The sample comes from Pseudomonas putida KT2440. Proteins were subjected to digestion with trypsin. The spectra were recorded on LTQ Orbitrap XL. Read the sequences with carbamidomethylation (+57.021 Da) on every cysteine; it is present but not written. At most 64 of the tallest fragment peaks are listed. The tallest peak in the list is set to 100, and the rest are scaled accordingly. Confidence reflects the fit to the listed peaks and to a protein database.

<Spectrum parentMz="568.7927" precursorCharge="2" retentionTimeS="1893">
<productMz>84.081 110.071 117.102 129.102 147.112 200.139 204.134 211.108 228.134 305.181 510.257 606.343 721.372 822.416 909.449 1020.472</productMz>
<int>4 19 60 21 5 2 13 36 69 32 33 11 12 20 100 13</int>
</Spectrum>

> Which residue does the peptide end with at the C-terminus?
Lysine [K].

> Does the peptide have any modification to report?
Negative.

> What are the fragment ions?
{"147.112": "y1", "204.134": "y2", "305.181": "y3", "606.343": "y6", "721.372": "y7", "822.416": "y8", "909.449": "y9", "228.134": "b2", "129.102": "y1-H2O", "1020.472": "y10-NH3", "211.108": "b2-NH3", "200.139": "a2", "84.081": "Imm-K-NH3"}

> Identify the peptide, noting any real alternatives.
  VQSTDTTVTGK 99%